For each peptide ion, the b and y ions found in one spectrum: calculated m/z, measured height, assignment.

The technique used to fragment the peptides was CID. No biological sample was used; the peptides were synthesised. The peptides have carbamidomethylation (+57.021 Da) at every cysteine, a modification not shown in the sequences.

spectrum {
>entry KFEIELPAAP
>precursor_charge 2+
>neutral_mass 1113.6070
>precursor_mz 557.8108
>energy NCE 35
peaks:
1) 187.108 / 5 [y2]
2) 258.145 / 1 [y3]
3) 276.171 / 2 [b2]
4) 324.174 / 1 [b5^2+]
5) 355.198 / 16 [y4]
6) 405.213 / 1 [b3]
7) 429.242 / 3 [b7^2+]
8) 464.761 / 10 [b8^2+]
9) 468.282 / 10 [y5]
10) 500.279 / 49 [b9^2+]
11) 518.297 / 6 [b4]
12) 597.324 / 2 [y6]
13) 647.340 / 7 [b5]
14) 710.408 / 2 [y7]
15) 760.424 / 22 [b6]
16) 839.451 / 1 [y8]
17) 857.477 / 1 [b7]
18) 928.514 / 15 [b8]
19) 986.519 / 2 [y9]
20) 999.551 / 100 [b9]
}

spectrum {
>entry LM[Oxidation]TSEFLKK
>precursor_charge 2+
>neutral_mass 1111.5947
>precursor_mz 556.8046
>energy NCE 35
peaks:
1) 261.127 / 12 [b2]
2) 268.184 / 1 [y4^2+]
3) 275.208 / 5 [y2]
4) 362.174 / 5 [b3]
5) 376.221 / 1 [y6^2+]
6) 388.292 / 3 [y3]
7) 426.745 / 6 [y7^2+]
8) 449.206 / 1 [b4]
9) 483.752 / 3 [b8^2+]
10) 500.263 / 33 [y8^2+]
11) 535.360 / 14 [y4]
12) 578.249 / 3 [b5]
13) 664.403 / 5 [y5]
14) 725.317 / 3 [b6]
15) 751.435 / 18 [y6]
16) 838.401 / 8 [b7]
17) 852.483 / 100 [y7]
18) 966.496 / 7 [b8]
19) 999.518 / 2 [y8]
}

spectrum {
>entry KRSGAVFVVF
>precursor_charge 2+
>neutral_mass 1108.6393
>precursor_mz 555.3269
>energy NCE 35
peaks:
1) 166.086 / 2 [y1]
2) 250.651 / 1 [b5^2+]
3) 265.155 / 11 [y2]
4) 285.203 / 1 [b2]
5) 300.185 / 1 [b6^2+]
6) 364.223 / 1 [y3]
7) 372.235 / 1 [b3]
8) 373.719 / 5 [b7^2+]
9) 423.253 / 49 [b8^2+]
10) 429.257 / 1 [b4]
11) 472.787 / 100 [b9^2+]
12) 491.279 / 1 [y9^2+]
13) 500.294 / 2 [b5]
14) 511.292 / 1 [y4]
15) 599.362 / 11 [b6]
16) 610.360 / 1 [y5]
17) 681.397 / 1 [y6]
18) 738.419 / 1 [y7]
19) 746.431 / 9 [b7]
20) 825.451 / 1 [y8]
21) 845.499 / 39 [b8]
22) 944.568 / 4 [b9]
23) 981.552 / 1 [y9]
}

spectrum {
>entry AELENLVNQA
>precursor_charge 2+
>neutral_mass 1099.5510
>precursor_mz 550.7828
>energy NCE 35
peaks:
1) 201.087 / 6 [b2]
2) 218.114 / 8 [y2]
3) 314.171 / 9 [b3]
4) 332.156 / 97 [y3]
5) 431.225 / 51 [y4]
6) 443.214 / 24 [b4]
7) 544.309 / 7 [y5]
8) 557.257 / 4 [b5]
9) 658.352 / 22 [y6]
10) 670.341 / 56 [b6]
11) 769.409 / 100 [b7]
12) 787.394 / 6 [y7]
13) 883.452 / 10 [b8]
14) 900.479 / 3 [y8]
15) 1011.511 / 2 [b9]
16) 1029.521 / 1 [y9]
}

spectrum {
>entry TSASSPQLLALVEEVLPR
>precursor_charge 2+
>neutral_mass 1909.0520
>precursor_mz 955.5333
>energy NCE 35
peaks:
1) 272.172 / 18 [y2]
2) 347.156 / 2 [b4]
3) 385.256 / 37 [y3]
4) 434.188 / 5 [b5]
5) 484.324 / 18 [y4]
6) 513.303 / 2 [y9^2+]
7) 531.241 / 2 [b6]
8) 569.845 / 5 [y10^2+]
9) 613.367 / 31 [y5]
10) 626.387 / 4 [y11^2+]
11) 659.299 / 3 [b7]
12) 690.417 / 1 [y12^2+]
13) 738.943 / 47 [y13^2+]
14) 742.409 / 77 [y6]
15) 772.384 / 10 [b8]
16) 782.459 / 8 [y14^2+]
17) 841.478 / 77 [y7]
18) 861.493 / 3 [y16^2+]
19) 885.468 / 21 [b9]
20) 1025.599 / 100 [y9]
21) 1069.589 / 11 [b11]
22) 1138.683 / 50 [y10]
23) 1168.657 / 17 [b12]
24) 1251.767 / 16 [y11]
25) 1297.700 / 7 [b13]
26) 1379.826 / 6 [y12]
27) 1426.742 / 8 [b14]
28) 1476.878 / 75 [y13]
29) 1525.811 / 15 [b15]
30) 1563.911 / 7 [y14]
31) 1638.895 / 23 [b16]
32) 1650.943 / 4 [y15]
33) 1721.980 / 1 [y16]
34) 1735.948 / 2 [b17]
}

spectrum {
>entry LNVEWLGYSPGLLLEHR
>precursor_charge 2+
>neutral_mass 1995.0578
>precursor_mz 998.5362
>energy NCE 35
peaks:
1) 312.178 / 6 [y2]
2) 327.203 / 1 [b3]
3) 441.220 / 6 [y3]
4) 456.245 / 3 [b4]
5) 511.293 / 1 [y9^2+]
6) 554.305 / 9 [y4]
7) 621.336 / 2 [y11^2+]
8) 642.325 / 14 [b5]
9) 667.389 / 13 [y5]
10) 677.878 / 1 [y12^2+]
11) 755.409 / 10 [b6]
12) 770.917 / 16 [y13^2+]
13) 780.473 / 3 [y6]
14) 812.430 / 7 [b7]
15) 835.438 / 11 [y14^2+]
16) 837.494 / 6 [y7]
17) 884.973 / 11 [y15^2+]
18) 911.480 / 1 [b16^2+]
19) 934.547 / 83 [y8]
20) 941.994 / 2 [y16^2+]
21) 975.493 / 11 [b8]
22) 1021.579 / 66 [y9]
23) 1062.526 / 8 [b9]
24) 1159.578 / 1 [b10]
25) 1184.642 / 24 [y10]
26) 1216.600 / 1 [b11]
27) 1241.664 / 100 [y11]
28) 1329.684 / 3 [b12]
29) 1354.748 / 34 [y12]
30) 1442.768 / 2 [b13]
31) 1540.827 / 9 [y13]
32) 1555.852 / 2 [b14]
33) 1669.870 / 4 [y14]
34) 1684.895 / 2 [b15]
35) 1768.938 / 1 [y15]
36) 1821.953 / 3 [b16]
}

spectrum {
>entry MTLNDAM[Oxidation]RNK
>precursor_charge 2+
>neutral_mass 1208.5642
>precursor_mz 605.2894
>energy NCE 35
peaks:
1) 233.095 / 12 [b2]
2) 261.156 / 6 [y2]
3) 318.168 / 2 [y5^2+]
4) 346.180 / 4 [b3]
5) 417.257 / 20 [y3]
6) 432.703 / 37 [y7^2+]
7) 460.222 / 15 [b4]
8) 475.215 / 7 [b8^2+]
9) 489.245 / 51 [y8^2+]
10) 532.237 / 35 [b9^2+]
11) 539.769 / 50 [y9^2+]
12) 564.292 / 91 [y4]
13) 575.249 / 100 [b5]
14) 635.329 / 62 [y5]
15) 646.286 / 5 [b6]
16) 750.356 / 28 [y6]
17) 793.322 / 8 [b7]
18) 864.399 / 40 [y7]
19) 949.423 / 9 [b8]
20) 977.483 / 19 [y8]
21) 1063.466 / 31 [b9]
22) 1078.531 / 4 [y9]
}

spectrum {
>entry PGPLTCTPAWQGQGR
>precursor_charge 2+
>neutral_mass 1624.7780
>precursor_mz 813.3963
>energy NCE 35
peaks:
1) 232.140 / 1 [y2]
2) 252.134 / 2 [b3]
3) 360.199 / 2 [y3]
4) 365.218 / 8 [b4]
5) 417.220 / 13 [y4]
6) 450.228 / 1 [y8^2+]
7) 466.266 / 6 [b5]
8) 545.279 / 12 [y5]
9) 626.297 / 6 [b6]
10) 631.291 / 3 [y11^2+]
11) 687.833 / 2 [y12^2+]
12) 727.344 / 23 [b7]
13) 731.358 / 13 [y6]
14) 736.359 / 52 [y13^2+]
15) 764.870 / 9 [y14^2+]
16) 802.395 / 4 [y7]
17) 824.397 / 1 [b8]
18) 895.434 / 6 [b9]
19) 899.448 / 100 [y8]
20) 1000.496 / 41 [y9]
21) 1081.514 / 5 [b10]
22) 1160.527 / 49 [y10]
23) 1209.572 / 6 [b11]
24) 1261.574 / 44 [y11]
25) 1266.594 / 1 [b12]
26) 1374.658 / 4 [y12]
27) 1394.652 / 3 [b13]
28) 1451.674 / 1 [b14]
29) 1471.711 / 1 [y13]
30) 1528.733 / 2 [y14]
}